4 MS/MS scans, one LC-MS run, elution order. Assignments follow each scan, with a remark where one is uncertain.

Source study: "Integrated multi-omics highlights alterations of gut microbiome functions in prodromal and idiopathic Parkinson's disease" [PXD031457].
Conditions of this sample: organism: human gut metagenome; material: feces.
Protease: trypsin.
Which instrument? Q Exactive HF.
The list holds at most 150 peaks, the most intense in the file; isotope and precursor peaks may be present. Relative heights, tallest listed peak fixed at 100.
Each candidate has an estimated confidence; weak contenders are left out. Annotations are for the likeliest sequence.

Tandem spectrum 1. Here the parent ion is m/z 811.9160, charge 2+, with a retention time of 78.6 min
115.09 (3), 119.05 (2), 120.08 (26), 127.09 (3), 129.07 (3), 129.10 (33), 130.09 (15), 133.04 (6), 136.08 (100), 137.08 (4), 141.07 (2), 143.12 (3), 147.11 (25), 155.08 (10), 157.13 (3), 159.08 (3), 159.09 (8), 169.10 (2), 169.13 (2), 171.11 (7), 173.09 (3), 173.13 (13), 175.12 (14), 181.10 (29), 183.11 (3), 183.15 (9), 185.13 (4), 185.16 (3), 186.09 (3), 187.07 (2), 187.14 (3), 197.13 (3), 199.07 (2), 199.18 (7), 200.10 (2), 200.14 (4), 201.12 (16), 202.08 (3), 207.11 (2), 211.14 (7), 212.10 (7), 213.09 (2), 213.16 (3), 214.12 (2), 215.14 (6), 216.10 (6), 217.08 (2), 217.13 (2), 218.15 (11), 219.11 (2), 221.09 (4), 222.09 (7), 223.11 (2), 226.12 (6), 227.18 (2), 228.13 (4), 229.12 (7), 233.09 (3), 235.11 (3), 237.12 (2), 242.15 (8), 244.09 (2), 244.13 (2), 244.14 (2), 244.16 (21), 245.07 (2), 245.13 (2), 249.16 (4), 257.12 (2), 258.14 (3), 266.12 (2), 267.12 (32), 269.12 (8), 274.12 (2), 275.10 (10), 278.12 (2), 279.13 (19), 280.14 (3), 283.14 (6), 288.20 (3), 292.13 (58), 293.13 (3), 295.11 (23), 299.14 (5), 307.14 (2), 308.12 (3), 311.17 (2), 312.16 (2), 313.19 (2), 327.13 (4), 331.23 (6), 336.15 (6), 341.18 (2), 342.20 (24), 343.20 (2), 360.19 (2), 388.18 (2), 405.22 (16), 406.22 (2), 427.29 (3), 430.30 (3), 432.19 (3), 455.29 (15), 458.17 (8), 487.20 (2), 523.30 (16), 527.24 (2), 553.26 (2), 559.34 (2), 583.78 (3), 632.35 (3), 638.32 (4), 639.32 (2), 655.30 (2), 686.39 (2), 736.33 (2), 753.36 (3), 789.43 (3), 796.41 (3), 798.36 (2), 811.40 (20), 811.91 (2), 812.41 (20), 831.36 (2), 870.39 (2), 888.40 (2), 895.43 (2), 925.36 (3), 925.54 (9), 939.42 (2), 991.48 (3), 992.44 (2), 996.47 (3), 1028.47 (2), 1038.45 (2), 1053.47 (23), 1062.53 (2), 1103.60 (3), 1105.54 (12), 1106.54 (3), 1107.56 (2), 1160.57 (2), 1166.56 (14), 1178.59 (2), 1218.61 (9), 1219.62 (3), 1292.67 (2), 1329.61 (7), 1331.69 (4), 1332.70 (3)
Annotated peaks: 147.11 y1 +K, 218.15 y2 +A, 331.23 y3 +L, 430.30 y4 +V, 789.43 y7 +SEE(me), 991.48 y9 +SD, 1105.54 y10 +N, 553.26 y10++, 1218.61 y11 +I, 1331.69 y12 +L, 292.13 b2 +YQ, 405.22 b3 +L, 129.10 y1-H2O, 130.09 y1-NH3, 200.14 y2-H2O, 201.12 y2-NH3, 274.12 b2-H2O, 275.10 b2-NH3, 388.18 b3-NH3, 136.08 imm. Y, 137.08 imm. Y 13C, 293.13 b2 13C, 406.22 b3 13C, 1106.54 y10 13C, 1219.62 y11 13C, 1332.70 y12 13C
Sequences that fit: {"YQLINSDSEE(me)VLAK": 0.45, "YQLINSDSE(me)EVLAK": 0.40, "another sequence or form": 0.15}
The peaks do not settle the modification site.
Neutral mass: 1621.817 Da

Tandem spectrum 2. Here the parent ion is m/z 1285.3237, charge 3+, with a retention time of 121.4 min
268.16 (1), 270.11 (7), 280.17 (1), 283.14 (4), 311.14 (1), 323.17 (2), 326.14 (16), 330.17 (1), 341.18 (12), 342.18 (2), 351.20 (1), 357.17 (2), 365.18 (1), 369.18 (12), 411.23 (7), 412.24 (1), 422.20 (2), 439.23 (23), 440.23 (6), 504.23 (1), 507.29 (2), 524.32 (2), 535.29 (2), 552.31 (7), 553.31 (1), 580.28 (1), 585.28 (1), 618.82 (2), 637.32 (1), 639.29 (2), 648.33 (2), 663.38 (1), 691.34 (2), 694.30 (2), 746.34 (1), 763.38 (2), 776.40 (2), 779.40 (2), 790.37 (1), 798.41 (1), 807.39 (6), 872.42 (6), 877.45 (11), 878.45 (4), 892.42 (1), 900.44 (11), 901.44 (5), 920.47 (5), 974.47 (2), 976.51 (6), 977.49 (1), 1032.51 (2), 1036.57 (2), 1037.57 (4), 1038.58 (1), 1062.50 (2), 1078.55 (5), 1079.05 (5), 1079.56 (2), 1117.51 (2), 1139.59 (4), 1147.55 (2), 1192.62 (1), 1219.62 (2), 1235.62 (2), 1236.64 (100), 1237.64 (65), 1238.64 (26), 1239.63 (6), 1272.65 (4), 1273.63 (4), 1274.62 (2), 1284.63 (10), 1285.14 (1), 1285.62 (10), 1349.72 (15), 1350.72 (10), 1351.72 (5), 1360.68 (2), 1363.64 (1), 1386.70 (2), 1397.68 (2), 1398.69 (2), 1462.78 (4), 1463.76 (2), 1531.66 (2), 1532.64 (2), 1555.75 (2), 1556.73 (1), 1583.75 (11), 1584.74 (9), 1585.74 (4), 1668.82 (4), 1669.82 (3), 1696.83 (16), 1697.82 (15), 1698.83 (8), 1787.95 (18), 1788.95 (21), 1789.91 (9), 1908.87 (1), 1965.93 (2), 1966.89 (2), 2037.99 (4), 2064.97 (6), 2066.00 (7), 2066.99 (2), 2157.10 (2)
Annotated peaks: 648.33 y6, 776.40 y7 +Q, 877.45 y8 +T, 439.23 y8++, 976.51 y9 +V, 1139.59 y10 +Y, 1236.64 y11 +P, 618.82 y11++, 1349.72 y12 +I, 1462.78 y13 +L, 1787.95 y16 +PNN, 1078.55 y20++, 311.14 b2 +YF, 763.38 b7, 900.44 b8 +H, 1397.68 b13, 1583.75 b15 +GE, 1696.83 b16 +L, 1908.87 b18 +PN(deam), 1965.93 b19 +G, 2064.97 b20 +V, 1219.62 y11-NH3, 504.23 b4-H2O, 746.34 b7-NH3, 974.47 b19-H2O++, 283.14 a2, 1555.75 a15, 268.16 internal-PIG, 270.11 internal-PN(deam)G, 326.14 internal-PNN, 369.18 internal-PN(deam)GV, 552.31 internal-PNNLI, 553.31 internal-PNNLI 13C, 878.45 y8 13C, 901.44 b8 13C, 1079.05 y20++ 13C, 1237.64 y11 13C, 1238.64 y11 13C2, 1239.63 y11 13C3, 1350.72 y12 13C, 1351.72 y12 13C2, 1398.69 b13 13C, 1584.74 b15 13C, 1585.74 b15 13C2, 1697.82 b16 13C, 1698.83 b16 13C2, 1788.95 y16 13C
Sequences that fit: {"YFNPIGAHPSAEIGELPN(deam)GVPNNLIPYVTQTAMGIR isolated at M+2": 0.80, "YFNPIGAHPSAEIGELPNGVPNN(deam)LIPYVTQTAMGIR isolated at M+2": 0.05, "YFNPIGAHPSAEIGELPNGVPN(deam)NLIPYVTQTAMGIR isolated at M+2": 0.05}
Neutral mass: 3852.949 Da (M+2 peak)

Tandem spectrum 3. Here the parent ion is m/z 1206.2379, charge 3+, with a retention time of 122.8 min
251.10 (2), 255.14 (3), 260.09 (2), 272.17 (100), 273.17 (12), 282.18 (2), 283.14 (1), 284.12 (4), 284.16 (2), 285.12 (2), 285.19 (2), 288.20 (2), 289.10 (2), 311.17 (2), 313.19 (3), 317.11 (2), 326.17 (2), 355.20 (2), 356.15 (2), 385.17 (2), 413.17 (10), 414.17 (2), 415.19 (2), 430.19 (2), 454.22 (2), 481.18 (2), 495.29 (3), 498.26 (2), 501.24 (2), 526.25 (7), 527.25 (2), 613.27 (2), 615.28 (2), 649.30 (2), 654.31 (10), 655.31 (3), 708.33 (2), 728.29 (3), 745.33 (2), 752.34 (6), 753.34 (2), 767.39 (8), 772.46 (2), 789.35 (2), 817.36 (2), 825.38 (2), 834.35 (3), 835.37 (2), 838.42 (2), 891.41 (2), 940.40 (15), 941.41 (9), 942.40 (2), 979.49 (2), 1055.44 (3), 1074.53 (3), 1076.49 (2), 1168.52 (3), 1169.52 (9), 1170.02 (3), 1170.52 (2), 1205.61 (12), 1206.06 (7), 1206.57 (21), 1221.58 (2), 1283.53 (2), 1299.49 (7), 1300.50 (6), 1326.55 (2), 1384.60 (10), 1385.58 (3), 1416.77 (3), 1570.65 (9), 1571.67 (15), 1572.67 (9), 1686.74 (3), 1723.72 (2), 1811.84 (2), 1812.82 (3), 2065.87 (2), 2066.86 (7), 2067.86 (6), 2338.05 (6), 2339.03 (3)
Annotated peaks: 272.17 y2 +PR, 501.24 y4 +ND, 615.28 y5 +N, 752.34 y6 +H, 940.40 y8 +GM, 1055.44 y9 +D, 1168.52 y10 +I, 1283.53 y11 +D, 1384.60 y12 +T, 1570.65 y13 +W, 1811.84 y15 +QI, 317.11 b4, 255.14 y2-NH3, 1076.49 y18-NH3++, 834.35 b9-H2O, 260.09 internal-GSD, 282.18 internal-ALP, 284.12 internal-PAD, 313.19 internal-IGAA, 413.17 internal-PADE, 526.25 internal-PADEI, 654.31 internal-PADEIQ, 273.17 y2 13C, 414.17 internal-PADE 13C, 527.25 internal-PADEI 13C, 655.31 internal-PADEIQ 13C, 753.34 y6 13C, 941.41 y8 13C, 1169.52 y10 13C, 1170.52 y10 13C2, 1571.67 y13 13C, 1572.67 y13 13C2
Sequences that fit: {"GGSDYTASLIGAALPADEIQIWTDIDGMHNNDPR isolated at M+3": 0.80, "GGSDYTASLIGAALPADEIQ(deam)IWTDIDGMHNNDPR isolated at M+2": 0.10}
A deamidated peptide is hard to tell from a heavier isotope of the unmodified one.
Neutral mass: 3615.692 Da (M+3 peak)

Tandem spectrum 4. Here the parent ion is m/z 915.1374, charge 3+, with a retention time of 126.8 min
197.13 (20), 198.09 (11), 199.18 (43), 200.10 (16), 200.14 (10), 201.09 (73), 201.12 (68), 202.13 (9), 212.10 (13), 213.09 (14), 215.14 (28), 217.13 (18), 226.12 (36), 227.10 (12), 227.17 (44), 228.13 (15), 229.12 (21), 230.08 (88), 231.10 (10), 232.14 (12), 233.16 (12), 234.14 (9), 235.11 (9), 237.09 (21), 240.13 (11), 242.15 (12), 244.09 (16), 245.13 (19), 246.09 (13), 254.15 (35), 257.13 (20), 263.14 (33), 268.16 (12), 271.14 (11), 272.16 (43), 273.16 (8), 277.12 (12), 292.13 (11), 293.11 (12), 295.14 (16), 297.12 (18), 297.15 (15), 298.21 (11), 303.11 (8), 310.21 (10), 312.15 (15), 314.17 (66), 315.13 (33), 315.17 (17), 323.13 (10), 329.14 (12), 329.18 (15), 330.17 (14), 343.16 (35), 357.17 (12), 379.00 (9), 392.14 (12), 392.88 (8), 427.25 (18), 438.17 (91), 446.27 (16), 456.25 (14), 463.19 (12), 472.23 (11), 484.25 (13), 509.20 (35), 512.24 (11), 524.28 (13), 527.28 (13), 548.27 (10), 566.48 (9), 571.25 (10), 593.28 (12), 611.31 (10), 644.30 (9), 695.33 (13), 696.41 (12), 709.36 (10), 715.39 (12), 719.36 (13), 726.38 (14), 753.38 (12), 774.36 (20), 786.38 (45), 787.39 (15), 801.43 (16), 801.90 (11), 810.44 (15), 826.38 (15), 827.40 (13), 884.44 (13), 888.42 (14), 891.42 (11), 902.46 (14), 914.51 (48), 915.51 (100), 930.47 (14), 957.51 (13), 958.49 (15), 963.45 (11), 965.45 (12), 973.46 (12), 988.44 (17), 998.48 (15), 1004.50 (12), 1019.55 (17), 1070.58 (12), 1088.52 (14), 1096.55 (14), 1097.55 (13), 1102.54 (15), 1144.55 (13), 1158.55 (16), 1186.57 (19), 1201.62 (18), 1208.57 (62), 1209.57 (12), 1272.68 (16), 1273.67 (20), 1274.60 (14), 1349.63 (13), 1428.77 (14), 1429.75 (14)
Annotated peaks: 232.14 y2 +GR, 446.27 y4 +LT, 696.41 y6 +HL, 810.44 y7 +N, 957.51 y8 +F, 1201.62 y10 +ML, 1272.68 y11 +A, 1428.77 y13 +GV, 201.09 b2 +EA, 314.17 b3 +I, 427.25 b4 +I
Sequences that fit: {"EAIILATENDAGN(deam)GVAMLFNHLLTGR isolated at M+2": 0.60, "EAIILATEN(deam)DAGNGVAMLFNHLLTGR isolated at M+2": 0.10, "another sequence or form": 0.30}
Neutral mass: 2742.390 Da (M+2 peak)